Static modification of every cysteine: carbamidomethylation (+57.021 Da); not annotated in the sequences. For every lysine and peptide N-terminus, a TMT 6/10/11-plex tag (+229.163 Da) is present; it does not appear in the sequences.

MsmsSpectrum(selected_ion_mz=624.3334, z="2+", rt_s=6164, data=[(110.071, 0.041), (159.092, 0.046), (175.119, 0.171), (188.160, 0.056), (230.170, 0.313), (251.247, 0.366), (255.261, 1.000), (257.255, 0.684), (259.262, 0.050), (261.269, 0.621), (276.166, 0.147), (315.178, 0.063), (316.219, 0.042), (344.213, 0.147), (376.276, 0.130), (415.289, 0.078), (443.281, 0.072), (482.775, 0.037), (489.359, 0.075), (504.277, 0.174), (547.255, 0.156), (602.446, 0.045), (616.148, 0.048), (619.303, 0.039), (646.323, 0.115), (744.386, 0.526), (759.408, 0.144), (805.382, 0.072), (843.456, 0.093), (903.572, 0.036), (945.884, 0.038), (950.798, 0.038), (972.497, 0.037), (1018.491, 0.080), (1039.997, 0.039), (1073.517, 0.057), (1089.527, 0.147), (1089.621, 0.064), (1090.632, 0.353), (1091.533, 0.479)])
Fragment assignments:
ion	m/z
y1 +R	175.119
y2 +T	276.166
y4 +VE	504.277
y5 +D	619.303
y6 +W	805.382
b1 +N	344.213
b2 +V	443.281
b4 +WD	744.386
b5 +V	843.456
b6 +E	972.497
a1	316.219
a2	415.289
Imm-W	159.092
intact tag	230.170
Peptide candidates: {"NVWDVETR": "99%"}
Modifications: only the fixed ones
Elemental formula: C52[13C]4H87N14[15N]O17
Error: +1.1 ppm
Backbone bonds with an ion: 7 of 7
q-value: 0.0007
Measured neutral mass: 1246.652 Da

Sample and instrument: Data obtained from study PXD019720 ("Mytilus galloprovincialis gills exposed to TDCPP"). Source organism: Mytilus galloprovincialis. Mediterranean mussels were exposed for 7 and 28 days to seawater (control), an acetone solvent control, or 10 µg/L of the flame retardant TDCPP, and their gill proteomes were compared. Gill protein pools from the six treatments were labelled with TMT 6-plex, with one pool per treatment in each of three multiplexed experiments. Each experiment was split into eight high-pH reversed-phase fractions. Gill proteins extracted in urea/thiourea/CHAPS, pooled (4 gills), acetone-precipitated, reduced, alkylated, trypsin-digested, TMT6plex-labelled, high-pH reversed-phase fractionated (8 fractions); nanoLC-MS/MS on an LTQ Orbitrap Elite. The sample: run type: fraction series; material: gills; mixed conditions: control, solvent control (acetone) and TDCPP 10 µg/L at 7 and 28 days; extract: high pH reversed-phase peptide fraction; fraction: fraction 3. The protein sample was treated with trypsin for digestion. Instrument used: LTQ Orbitrap Elite.